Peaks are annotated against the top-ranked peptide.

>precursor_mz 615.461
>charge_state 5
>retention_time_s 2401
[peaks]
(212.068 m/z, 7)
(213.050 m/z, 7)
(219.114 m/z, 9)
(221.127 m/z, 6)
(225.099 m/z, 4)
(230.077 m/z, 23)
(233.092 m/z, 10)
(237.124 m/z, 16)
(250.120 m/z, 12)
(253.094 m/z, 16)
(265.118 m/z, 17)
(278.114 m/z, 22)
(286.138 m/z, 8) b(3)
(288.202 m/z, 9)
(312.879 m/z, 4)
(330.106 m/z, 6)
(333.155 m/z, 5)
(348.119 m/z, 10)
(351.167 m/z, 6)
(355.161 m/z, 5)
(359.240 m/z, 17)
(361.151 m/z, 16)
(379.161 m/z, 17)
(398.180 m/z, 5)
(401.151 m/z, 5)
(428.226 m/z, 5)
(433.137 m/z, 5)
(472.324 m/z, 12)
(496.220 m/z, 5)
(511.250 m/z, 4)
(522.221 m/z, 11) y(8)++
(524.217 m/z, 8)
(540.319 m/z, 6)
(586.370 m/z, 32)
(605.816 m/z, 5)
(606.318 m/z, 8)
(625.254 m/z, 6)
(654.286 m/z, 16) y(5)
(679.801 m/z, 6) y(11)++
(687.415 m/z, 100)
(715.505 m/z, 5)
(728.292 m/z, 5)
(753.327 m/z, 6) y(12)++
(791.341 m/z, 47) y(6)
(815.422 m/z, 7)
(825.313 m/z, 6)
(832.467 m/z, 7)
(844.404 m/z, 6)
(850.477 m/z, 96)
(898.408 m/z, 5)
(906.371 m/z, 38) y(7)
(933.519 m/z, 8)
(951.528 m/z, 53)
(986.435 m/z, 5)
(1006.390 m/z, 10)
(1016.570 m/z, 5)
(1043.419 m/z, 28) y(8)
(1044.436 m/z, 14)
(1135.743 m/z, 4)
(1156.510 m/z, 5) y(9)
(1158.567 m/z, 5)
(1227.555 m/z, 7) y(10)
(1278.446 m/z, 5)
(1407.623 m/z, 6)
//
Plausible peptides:
1. GLDNYDSNSHTSNYFMAIHDHSNYDR, probability 0.90
Matched intensity: 20%
Bond coverage: 9 of 25
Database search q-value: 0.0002
Protein's organism: Elysia crispata
Neutral mass: 3072.269 Da
Order not shown by the fragments: G1-D3, N4-Y14, S22-R26

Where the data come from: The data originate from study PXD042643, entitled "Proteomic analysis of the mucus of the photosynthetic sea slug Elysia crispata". Sample source (organism): Elysia crispata. Experimental condition: material: mucus; time: adult. Protein digestion was performed with trypsin. Acquisition details: instrument Q Exactive, fragmentation HCD.